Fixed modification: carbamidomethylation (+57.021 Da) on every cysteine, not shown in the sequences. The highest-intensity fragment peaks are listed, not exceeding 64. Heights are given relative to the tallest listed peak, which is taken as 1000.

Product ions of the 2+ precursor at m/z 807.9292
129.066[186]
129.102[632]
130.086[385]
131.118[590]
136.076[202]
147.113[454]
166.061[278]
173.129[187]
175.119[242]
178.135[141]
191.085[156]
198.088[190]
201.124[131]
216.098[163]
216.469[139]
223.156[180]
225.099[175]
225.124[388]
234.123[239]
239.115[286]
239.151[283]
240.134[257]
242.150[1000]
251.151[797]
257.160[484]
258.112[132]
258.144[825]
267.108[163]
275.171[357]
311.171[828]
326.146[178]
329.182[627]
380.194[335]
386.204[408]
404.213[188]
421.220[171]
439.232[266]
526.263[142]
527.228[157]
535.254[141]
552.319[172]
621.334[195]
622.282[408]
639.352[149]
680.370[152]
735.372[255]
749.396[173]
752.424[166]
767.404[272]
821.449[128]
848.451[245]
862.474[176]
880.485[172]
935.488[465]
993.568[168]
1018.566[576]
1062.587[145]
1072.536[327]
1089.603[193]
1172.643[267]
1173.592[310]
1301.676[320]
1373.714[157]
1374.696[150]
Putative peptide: IQSITHSLLSMEQK (99%)
Modifications: none | Elemental formula: C69H119N19O23S | Precursor mass error: -0.5 ppm | Backbone bonds with an ion: 12 of 13 | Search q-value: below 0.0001 | From protein: Chromosome partition protein (mukB, B4ET39) | Residues: 451-464 | Species: Proteus mirabilis | Residues the ladder does not order: I1-Q2
Ions assigned: 147.11 y1 +K, 275.17 y2 +Q, 404.21 y3 +E, 535.25 y4 +M, 622.28 y5 +S, 735.37 y6 +L, 848.45 y7 +L, 935.49 y8 +S, 1072.54 y9 +H, 1173.59 y10 +T, 1373.71 y12 +SI, 242.15 b2 +IQ, 329.18 b3 +S, 680.37 b6 +ITH, 767.40 b7 +S, 880.49 b8 +L, 993.57 b9 +L, 129.10 y1-H2O, 130.09 y1-NH3, 257.16 y2-H2O, 258.14 y2-NH3, 386.20 y3-H2O, 225.12 b2-NH3, 311.17 b3-H2O, 749.40 b7-H2O, 862.47 b8-H2O, 1062.59 b10-H2O, 173.13 internal-SI-CO, 198.09 internal-QS-H2O, 201.12 internal-SI, 216.10 internal-QS, 225.10 internal-HS, 239.12 internal-TH, 326.15 internal-THS, 439.23 internal-SITH
Another precursor seems to contribute: LHEM(+15.99)APSSLNFVVR, charge 2, m/z 808.42; its peaks: 175.12 y1, 251.15 b2, 380.19 b3, 527.23 b4, 1018.57 y9, 1089.60 y10

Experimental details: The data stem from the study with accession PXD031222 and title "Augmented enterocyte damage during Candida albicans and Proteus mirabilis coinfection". The study's record names Candida albicans and Proteus mirabilis HI4320. Conditions of this sample: strain: HI4320; medium: KBM cell culture medium; treatment: none (unconditioned medium); time: 5 h. Protease for the digest: trypsin. Acquisition was done on Q Exactive HF.